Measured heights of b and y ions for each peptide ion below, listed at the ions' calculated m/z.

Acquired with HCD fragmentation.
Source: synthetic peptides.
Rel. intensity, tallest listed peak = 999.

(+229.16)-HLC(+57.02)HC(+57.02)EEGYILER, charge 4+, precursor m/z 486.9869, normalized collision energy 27
175.12 90 y1
209.13 40 y3^2
265.67 50 y4^2
304.16 170 y2
356.16 50 b6^3
367.23 20 b1
389.21 20 b4^2
399.18 50 b7^3
417.25 759 y3
418.18 110 b8^3
469.22 70 b5^2
480.31 20 b2
530.33 340 y4
533.74 150 b6^2
584.77 10 y9^2
598.26 170 b7^2
626.77 999 b8^2
640.34 30 b3
693.39 40 y5
708.31 370 b9^2
750.41 60 y6
764.85 30 b10^2
777.40 40 b4
879.46 20 y7

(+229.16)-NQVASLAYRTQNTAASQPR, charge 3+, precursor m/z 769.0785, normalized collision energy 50
175.12 559 y1
244.13 30 y4^2
272.17 380 y2
344.21 629 b1
400.23 50 y3
472.27 999 b2
487.26 110 y4
558.30 100 y5
571.34 529 b3
629.34 100 y6
642.38 450 b4
729.41 480 b5
731.40 60 b11^2
788.43 60 b12^2
842.49 140 b6
844.43 80 y8
913.53 140 b7
972.49 60 y9
1073.53 80 y10
1076.59 50 b8

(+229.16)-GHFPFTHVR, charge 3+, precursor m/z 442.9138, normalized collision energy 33
175.12 180 y1
206.13 30 y3^2
212.63 130 b2^2
256.65 20 y4^2
274.19 50 y2
286.16 70 b3^2
287.19 110 b1
330.18 30 y5^2
334.69 20 b4^2
378.71 270 y6^2
408.22 10 b5^2
411.25 110 y3
424.25 999 b2
452.25 30 y7^2
512.29 390 y4
571.32 300 b3
659.36 290 y5
756.42 360 y6
903.48 10 y7

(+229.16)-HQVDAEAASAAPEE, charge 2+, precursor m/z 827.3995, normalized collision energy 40
148.06 34 y1
277.10 149 y2
367.23 333 b1
374.16 999 y3
445.19 115 y4
490.75 723 b7^2
495.29 448 b2
526.27 80 b8^2
569.79 23 b9^2
594.36 287 b3
709.38 620 b4
780.42 276 b5
909.46 459 b6
980.50 287 b7
1051.54 161 b8
1138.57 126 b9
1209.61 80 b10
1280.64 34 b11

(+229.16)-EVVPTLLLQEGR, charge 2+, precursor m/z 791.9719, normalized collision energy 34
175.12 140 y1
232.14 390 y2
358.21 40 y6^2
359.21 759 b1
361.18 50 y3
458.28 919 b2
489.24 50 y4
513.80 20 y9^2
557.35 999 b3
602.33 60 y5
654.40 10 b4
715.41 50 y6
755.45 100 b5
828.49 30 y7
868.53 150 b6
929.54 30 y8
981.62 110 b7
1026.59 609 y9
1094.70 50 b8
1125.66 170 y10
1222.76 20 b9
1224.73 130 y11
1351.80 20 b10
1408.82 10 b11

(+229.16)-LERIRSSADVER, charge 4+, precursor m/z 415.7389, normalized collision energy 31
175.12 290 y1
202.12 20 y3^2
259.63 10 y4^2
299.87 80 b5^3
304.16 270 y2
314.70 70 b3^2
328.88 50 b6^3
343.25 40 b1
357.89 30 b7^3
381.57 10 b8^3
396.89 160 y10^3
403.23 370 y3
419.91 999 b9^3
452.93 90 b10^3
472.30 70 b2
495.95 230 b11^3
516.78 80 y9^2
518.26 230 y4
589.29 40 y5
629.36 90 b9^2
676.33 30 y6
678.89 20 b10^2
763.36 20 y7

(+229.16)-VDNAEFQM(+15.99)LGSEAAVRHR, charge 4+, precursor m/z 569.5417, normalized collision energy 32
175.12 260 y1
312.18 40 y2
329.24 70 b1
355.21 80 y6^2
444.27 100 b2
463.25 100 y8^2
491.76 819 y9^2
506.59 70 y13^3
548.30 859 y10^2
558.31 490 b3
621.82 639 y11^2
629.35 529 b4
685.85 310 y12^2
758.39 999 b5
759.39 569 y13^2
823.91 40 y14^2
905.46 150 b6
982.52 40 y9
1033.52 50 b7

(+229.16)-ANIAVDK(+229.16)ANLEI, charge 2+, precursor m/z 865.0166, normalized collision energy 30
301.21 180 b1
415.25 190 b2
528.33 220 b3
585.87 170 b7^2
599.37 180 b4
621.38 200 b8^2
678.41 490 b9^2
698.44 140 b5
734.95 539 b10^2
799.47 999 b11^2
813.47 410 b6
916.57 350 y6
1031.59 90 y7
1130.66 70 y8
1201.70 130 y9
1314.78 30 y10
1428.83 50 y11

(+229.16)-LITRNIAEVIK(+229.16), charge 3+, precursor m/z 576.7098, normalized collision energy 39
245.18 30 y2^2
294.72 10 y3^2
343.25 390 b1
357.25 490 b4^2
376.28 999 y1
414.27 340 b5^2
456.34 240 b2
470.81 100 b6^2
489.36 659 y2
506.33 140 b7^2
557.39 150 b3
570.85 619 b8^2
586.37 30 y8^2
588.43 360 y3
620.38 230 b9^2
636.90 50 y9^2
676.93 110 b10^2
693.44 160 y10^2
713.49 10 b4
717.47 200 y4
788.51 250 y5
827.53 10 b5
901.59 40 y6
940.61 10 b6
1011.65 10 b7
1015.63 40 y7
1140.69 20 b8

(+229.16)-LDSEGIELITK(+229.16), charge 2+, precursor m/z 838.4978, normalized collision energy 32
343.25 350 b1
376.28 470 y1
458.28 999 b2
477.32 729 y2
545.31 160 b3
590.41 330 y3
674.36 400 b4
703.49 350 y4
731.38 220 b5
832.53 370 y5
844.46 340 b6
973.50 529 b7
1002.64 370 y7
1086.59 440 b8
1131.68 100 y8
1199.67 420 b9
1218.71 599 y9
1300.72 150 b10
1333.74 320 y10

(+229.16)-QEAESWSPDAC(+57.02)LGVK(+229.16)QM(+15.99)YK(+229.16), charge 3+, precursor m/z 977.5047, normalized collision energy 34
358.23 856 b1
376.28 714 y1
487.27 999 b2
539.34 428 y2
558.31 571 b3
586.35 285 y5^2
664.39 285 y7^2
686.37 143 y3
687.35 856 b4
774.38 714 b5
814.43 143 y4
836.47 571 y10^2
942.51 428 y12^2
960.46 571 b6
986.03 143 y13^2
1047.49 856 b7
1059.04 143 b15^2
1123.07 285 b16^2
1259.57 428 b9

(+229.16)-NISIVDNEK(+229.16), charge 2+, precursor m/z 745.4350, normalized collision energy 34
344.21 879 b1
376.28 589 y1
457.30 649 b2
505.32 170 y2
544.33 619 b3
619.36 999 y3
657.41 450 b4
734.39 480 y4
756.48 310 b5
833.46 450 y5
871.51 699 b6
946.54 200 y6
985.55 110 b7
1033.57 460 y7
1114.59 150 b8
1146.66 150 y8

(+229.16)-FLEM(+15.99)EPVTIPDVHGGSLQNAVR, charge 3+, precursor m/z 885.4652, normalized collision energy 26
175.12 105 y1
519.78 368 y10^2
569.31 421 y11^2
619.37 53 b3
675.35 999 y13^2
731.89 53 y14^2
766.40 53 b4
844.46 105 y8
877.46 210 b13^2
880.48 368 y17^2
895.44 526 b5
901.48 421 y9
1038.54 210 y10
1091.56 105 b7
1192.61 105 b8
1305.70 158 b9
1349.69 473 y13

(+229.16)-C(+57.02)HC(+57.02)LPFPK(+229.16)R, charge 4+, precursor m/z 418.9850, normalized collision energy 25
175.12 50 y1
264.13 80 b2^2
291.86 30 y5^3
315.22 40 y3^2
344.15 310 b3^2
382.89 10 y7^3
388.75 20 y4^2
390.20 30 b1
400.69 90 b4^2
428.58 10 y8^3
437.28 999 y5^2
493.82 170 y6^2
500.27 10 b8^3
527.26 110 b2
573.84 240 y7^2
687.29 40 b3
800.37 20 b4